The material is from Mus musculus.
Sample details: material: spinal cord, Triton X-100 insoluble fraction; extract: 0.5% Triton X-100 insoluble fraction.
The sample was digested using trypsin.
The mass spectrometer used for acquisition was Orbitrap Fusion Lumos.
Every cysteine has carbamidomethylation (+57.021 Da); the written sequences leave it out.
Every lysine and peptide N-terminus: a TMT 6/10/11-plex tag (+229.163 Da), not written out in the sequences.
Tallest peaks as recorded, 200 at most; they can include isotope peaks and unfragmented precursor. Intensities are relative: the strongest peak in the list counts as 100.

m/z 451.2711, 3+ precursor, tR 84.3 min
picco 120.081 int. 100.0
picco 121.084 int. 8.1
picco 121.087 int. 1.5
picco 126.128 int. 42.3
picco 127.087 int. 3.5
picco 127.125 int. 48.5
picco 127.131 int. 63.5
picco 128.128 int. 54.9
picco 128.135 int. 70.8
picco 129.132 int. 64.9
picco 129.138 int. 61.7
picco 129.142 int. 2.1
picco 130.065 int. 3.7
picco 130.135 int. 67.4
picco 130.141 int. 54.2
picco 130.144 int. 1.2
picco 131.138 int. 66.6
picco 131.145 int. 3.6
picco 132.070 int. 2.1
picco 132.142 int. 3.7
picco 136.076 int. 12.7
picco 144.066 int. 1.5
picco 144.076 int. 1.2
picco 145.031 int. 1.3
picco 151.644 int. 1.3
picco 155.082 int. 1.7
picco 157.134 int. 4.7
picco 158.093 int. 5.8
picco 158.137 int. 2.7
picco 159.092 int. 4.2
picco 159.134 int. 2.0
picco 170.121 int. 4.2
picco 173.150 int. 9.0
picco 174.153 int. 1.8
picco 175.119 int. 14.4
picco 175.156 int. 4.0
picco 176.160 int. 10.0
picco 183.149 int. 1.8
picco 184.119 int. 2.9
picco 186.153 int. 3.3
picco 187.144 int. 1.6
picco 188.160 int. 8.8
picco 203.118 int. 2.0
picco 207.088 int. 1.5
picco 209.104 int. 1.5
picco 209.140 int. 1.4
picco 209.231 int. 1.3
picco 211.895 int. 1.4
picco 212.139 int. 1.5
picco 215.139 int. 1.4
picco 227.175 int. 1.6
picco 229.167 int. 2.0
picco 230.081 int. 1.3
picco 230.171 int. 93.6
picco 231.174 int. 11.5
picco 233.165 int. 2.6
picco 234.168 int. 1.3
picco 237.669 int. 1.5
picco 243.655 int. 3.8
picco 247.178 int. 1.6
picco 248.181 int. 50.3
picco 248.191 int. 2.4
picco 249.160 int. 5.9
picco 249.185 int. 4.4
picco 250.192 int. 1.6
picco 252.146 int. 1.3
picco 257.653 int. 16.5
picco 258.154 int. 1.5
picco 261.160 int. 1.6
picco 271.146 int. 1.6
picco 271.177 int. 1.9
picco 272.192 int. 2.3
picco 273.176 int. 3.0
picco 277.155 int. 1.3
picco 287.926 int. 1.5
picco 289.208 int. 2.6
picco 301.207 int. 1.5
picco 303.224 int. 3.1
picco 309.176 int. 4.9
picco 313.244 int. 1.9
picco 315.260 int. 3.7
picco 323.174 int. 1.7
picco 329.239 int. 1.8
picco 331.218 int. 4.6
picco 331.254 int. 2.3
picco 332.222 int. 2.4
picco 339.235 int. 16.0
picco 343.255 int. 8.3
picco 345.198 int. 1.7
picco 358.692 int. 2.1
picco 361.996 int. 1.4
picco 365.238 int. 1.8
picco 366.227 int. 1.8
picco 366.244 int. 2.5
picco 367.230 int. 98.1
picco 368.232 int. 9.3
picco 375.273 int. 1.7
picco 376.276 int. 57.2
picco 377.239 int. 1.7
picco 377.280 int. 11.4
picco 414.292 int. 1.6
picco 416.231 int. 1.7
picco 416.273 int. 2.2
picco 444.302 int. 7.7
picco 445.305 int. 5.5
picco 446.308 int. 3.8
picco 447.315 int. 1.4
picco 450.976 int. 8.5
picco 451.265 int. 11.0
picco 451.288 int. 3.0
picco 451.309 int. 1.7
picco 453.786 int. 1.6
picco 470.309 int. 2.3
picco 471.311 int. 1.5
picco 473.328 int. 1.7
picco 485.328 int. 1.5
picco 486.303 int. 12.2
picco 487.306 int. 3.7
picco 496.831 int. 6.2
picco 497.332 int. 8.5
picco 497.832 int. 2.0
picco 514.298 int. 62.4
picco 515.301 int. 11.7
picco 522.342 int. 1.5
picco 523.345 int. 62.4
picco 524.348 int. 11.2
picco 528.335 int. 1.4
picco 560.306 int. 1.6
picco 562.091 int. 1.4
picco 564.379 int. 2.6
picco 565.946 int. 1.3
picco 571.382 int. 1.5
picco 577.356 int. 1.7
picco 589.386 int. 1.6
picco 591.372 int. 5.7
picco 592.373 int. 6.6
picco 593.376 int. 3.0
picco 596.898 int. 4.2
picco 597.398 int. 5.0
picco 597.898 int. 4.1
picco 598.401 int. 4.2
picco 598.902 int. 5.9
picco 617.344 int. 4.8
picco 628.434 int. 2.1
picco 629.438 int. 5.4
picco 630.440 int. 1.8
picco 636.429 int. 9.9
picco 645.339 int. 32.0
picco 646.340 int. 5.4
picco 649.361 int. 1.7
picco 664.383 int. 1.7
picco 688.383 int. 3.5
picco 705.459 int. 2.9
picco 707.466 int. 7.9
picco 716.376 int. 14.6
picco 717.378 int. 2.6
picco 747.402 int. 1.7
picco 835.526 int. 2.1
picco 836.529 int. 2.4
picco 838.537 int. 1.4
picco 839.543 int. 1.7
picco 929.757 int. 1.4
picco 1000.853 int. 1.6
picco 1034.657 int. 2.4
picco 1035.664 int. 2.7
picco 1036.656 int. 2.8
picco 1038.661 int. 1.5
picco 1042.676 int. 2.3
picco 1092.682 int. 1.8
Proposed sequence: HFMAIFK [0.99]
Mods: only the fixed ones; Precursor mass error: +2.0 ppm; Intensity explained: 75%; Order not fixed by the main ion series: none
Matched peaks: imm(F) (120.081), imm(F) iso1 (121.084), reporter ion (126.128), reporter ion (127.125), reporter ion (127.131), reporter ion (128.128), reporter ion (128.135), reporter ion (129.132), reporter ion (129.138), reporter ion (129.142), reporter ion (130.135), reporter ion (130.141), reporter ion (130.144), reporter ion (131.138), reporter ion (131.145), reporter ion iso1 (132.142), b1++ (184.119), intact tag (230.171), intact tag iso1 (231.174), internal-IF-CO (233.165), b2++ (257.653), b2++ iso1 (258.154), internal-IF (261.160), b3++ (323.174), a1 (339.235), b4++ (358.692), b1 (367.230), b1 iso1 (368.232), y1 (376.276), y1 iso1 (377.280), a2 (486.303), a2 iso1 (487.306), b2 (514.298), b2 iso1 (515.301), y2 (523.345), y2 iso1 (524.348), a3 (617.344), y3 (636.429), b3 (645.339), b3 iso1 (646.340), a4 (688.383), y4 (707.466), b4 (716.376), b4 iso1 (717.378)